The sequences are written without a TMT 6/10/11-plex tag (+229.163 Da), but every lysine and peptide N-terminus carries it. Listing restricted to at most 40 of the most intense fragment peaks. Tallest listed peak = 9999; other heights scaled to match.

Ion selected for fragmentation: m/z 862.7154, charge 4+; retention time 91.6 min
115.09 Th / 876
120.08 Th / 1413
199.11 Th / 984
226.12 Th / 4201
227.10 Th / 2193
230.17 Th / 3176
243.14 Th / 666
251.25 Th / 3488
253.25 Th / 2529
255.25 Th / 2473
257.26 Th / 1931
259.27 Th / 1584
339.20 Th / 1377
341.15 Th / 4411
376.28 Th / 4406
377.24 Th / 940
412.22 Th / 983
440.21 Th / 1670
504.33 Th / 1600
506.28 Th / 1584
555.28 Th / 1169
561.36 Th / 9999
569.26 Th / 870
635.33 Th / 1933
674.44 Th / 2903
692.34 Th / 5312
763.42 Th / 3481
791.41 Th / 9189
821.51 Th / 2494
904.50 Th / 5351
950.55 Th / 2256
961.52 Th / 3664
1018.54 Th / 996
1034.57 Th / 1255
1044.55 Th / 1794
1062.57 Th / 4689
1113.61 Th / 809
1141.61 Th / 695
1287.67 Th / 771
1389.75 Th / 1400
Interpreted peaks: imm(F) 120.08 | internal TP 199.11 | internal PQ 226.12 | internal PE 227.10 | whole tag 230.17 | internal LE 243.14 | internal PQL 339.20 | internal PEN 341.15 | y1 376.28 | b1 377.24 | internal PENV 440.21 | y2 504.33 | b2 506.28 | internal PQLTD 555.28 | y3 561.36 | internal PENVE 569.26 | b3 635.33 | y4 674.44 | b4 692.34 | a5 763.42 | b5 791.41 | y5 821.51 | b6 904.50 | y6 950.55 | b7 961.52 | a8 1034.57 | b8-H2O 1044.55 | b8 1062.57 | b9-H2O 1141.61 | b10 1287.67 | y10 1389.75
Likeliest peptide: FEEGVIGTPQLTDSLEIPENVEFLGQK (secure)
Modified residues: only the fixed ones
Molecular formula: C150[13C]8H249N33[15N]2O50
Monoisotopic mass: 3446.8227 Da
Mass error: +2.8 ppm

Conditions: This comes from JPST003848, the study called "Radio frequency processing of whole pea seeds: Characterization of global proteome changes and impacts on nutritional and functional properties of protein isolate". The sample was prepared from Lathyrus oleraceus subsp. oleraceus. Sample conditions: material: seed protein isolate. The peptides come from proteins digested with trypsin. MS/MS acquired on Q Exactive.